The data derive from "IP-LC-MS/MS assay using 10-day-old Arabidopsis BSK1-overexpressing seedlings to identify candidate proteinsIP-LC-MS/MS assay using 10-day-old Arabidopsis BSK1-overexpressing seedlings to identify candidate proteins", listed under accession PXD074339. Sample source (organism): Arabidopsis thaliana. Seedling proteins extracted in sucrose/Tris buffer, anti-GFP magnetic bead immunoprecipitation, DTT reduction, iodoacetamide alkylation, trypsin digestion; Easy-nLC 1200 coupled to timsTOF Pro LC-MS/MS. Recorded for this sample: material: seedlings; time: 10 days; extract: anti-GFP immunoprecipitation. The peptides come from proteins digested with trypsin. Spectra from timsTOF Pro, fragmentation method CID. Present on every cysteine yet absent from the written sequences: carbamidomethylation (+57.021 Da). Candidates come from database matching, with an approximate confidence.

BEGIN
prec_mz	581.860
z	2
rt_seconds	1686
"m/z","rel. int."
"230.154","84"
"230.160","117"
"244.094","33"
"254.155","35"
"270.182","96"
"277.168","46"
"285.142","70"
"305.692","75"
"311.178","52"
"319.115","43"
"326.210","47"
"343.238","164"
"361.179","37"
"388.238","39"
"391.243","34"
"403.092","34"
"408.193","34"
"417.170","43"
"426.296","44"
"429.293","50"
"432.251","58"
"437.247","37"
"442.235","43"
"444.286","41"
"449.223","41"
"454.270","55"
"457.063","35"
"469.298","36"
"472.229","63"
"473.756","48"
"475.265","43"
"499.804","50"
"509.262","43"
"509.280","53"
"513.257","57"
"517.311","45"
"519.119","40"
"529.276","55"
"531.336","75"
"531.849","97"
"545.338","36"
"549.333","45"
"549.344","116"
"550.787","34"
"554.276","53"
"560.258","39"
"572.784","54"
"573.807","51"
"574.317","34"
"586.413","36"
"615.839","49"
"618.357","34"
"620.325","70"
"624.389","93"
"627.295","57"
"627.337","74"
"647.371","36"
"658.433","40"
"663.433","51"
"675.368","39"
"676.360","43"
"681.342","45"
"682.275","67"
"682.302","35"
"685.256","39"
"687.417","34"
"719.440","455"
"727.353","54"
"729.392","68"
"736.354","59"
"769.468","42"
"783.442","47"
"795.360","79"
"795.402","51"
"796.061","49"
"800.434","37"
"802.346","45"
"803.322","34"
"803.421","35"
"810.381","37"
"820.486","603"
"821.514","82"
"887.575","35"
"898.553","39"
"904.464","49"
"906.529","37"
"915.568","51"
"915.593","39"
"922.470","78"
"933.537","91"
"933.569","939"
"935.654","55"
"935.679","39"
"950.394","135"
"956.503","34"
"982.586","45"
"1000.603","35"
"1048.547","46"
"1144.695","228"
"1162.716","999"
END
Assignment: TKLTGLTSITK, confident
Mods: none
Share of listed intensity explained: 43%
Bonds covered: 6 of 10
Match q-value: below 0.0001
Protein's organism: Arabidopsis thaliana
Precursor neutral mass: 1161.705 Da
Fragment ions: 230.154 b2, 326.210 b3-NH3, 343.238 b3, 444.286 b4, 499.804 b10-H2O++, 531.336 y10++, 549.333 y5, 719.440 y7, 820.486 y8, 915.568 b9, 933.569 y9, 1162.716 parent